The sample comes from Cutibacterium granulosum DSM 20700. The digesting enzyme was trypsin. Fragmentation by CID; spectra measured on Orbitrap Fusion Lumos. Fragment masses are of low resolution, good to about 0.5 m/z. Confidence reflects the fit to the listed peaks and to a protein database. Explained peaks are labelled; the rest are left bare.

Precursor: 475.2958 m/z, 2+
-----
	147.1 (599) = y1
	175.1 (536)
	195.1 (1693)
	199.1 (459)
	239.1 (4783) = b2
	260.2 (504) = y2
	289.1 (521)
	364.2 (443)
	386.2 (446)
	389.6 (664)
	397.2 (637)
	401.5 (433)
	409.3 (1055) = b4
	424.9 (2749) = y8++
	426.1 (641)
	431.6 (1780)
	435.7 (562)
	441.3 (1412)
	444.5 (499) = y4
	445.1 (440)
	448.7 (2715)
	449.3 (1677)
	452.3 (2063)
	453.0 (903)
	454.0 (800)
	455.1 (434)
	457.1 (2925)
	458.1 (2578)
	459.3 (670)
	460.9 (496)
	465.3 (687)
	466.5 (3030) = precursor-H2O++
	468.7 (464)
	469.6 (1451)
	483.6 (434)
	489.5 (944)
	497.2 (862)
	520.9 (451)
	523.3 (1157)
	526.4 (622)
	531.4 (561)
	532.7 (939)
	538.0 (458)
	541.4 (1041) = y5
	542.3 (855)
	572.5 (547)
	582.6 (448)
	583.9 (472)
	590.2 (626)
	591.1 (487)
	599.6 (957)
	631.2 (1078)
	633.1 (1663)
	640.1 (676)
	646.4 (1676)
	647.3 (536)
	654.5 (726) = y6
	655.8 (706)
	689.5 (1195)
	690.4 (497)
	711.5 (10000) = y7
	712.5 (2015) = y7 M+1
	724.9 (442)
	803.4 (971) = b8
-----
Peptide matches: {"THGLPIAIK": "99%"}
Modified residues: none | Molecular formula: C44H76N12O11 | Error: +1.5 ppm | Intensity explained: 37% | Bonds covered: 7 of 8 | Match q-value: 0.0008 | Protein match: biotin carboxylase (H641_06855, U1F989) | Protein's organism: Cutibacterium granulosum | Order not fixed by the main ion series: I6-A7